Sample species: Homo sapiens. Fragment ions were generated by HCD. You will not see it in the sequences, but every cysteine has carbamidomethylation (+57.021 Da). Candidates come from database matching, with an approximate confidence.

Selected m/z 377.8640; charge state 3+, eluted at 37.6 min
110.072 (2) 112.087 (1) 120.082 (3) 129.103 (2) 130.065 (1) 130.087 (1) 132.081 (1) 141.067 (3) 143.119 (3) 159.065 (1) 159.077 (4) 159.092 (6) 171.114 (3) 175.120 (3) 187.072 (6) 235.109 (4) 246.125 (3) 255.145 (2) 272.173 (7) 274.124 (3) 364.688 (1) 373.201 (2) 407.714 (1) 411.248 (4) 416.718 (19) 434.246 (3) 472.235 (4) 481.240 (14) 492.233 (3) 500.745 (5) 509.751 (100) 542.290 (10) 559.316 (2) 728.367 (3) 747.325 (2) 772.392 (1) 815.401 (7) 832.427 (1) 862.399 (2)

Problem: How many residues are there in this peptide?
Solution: It has 9 residues.

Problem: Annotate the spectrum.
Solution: Imm-R-NH3 at 112.087, a2 at 143.119, int. GE-CO at 159.077, Imm-W at 159.092, b2 at 171.114, y1 at 175.120, int. GE at 187.072, y2-NH3 at 255.145, y2 at 272.173, y5-NH3 2+ at 364.688, y5 2+ at 373.201, y6-H2O 2+ at 407.714, y3-NH3 at 411.248, y6 2+ at 416.718, y7-H2O 2+ at 472.235, y7 2+ at 481.240, y8-H2O 2+ at 500.745, y8 2+ at 509.751, y4-NH3 at 542.290, y4 at 559.316, y5-NH3 at 728.367, y6-NH3 at 815.401, y6 at 832.427

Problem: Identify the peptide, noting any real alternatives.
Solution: LGESWMRPR
Match confidence: 99%

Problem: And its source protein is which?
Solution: Epidermal growth factor receptor kinase substrate 8-like protein 2 (EPS8L2, Q9H6S3), residues 395 to 403.

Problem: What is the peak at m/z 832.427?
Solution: The ion at m/z 832.427 is y6, corresponding to the last 6 residues (SWMRPR), charge 1+.

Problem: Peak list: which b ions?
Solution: b2.